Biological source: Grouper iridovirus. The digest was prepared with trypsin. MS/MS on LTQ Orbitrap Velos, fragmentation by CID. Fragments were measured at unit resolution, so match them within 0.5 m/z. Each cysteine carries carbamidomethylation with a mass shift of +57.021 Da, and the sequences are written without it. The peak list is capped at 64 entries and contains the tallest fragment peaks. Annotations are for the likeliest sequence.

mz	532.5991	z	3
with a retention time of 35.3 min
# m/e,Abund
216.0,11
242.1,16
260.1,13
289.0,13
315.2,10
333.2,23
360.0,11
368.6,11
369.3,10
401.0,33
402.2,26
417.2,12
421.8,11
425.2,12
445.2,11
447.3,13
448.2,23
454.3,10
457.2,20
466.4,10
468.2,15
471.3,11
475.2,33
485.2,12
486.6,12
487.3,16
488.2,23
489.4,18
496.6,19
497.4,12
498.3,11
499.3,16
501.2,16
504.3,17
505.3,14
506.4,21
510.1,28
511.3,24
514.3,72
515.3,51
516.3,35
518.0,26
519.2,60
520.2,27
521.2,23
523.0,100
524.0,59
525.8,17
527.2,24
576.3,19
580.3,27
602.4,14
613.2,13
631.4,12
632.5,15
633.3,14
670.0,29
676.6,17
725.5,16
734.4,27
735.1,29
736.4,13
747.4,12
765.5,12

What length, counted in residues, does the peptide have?
13 residues.

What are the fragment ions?
y3 +GTR (333.2); y4 +D (448.2); y5 +K (576.3); y6 +C (736.4); y8++ +VL (475.2); y10++ +FE (613.2); y11++ +N (670.0); y12++ +E (734.4); b4 (519.2); b6 +EV (747.4); b10++ (632.5); b4 isotope (520.2)

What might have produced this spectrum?
KENFEVLCKDGTR
Conf.: almost certain

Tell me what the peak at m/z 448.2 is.
It is y4 at m/z 448.2: the last 4 residues (DGTR), charge 1+.

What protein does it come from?
Serotransferrin (TF, Q29443, Bos taurus), residues 582 to 594.

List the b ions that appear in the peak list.
b4, b6 and b10.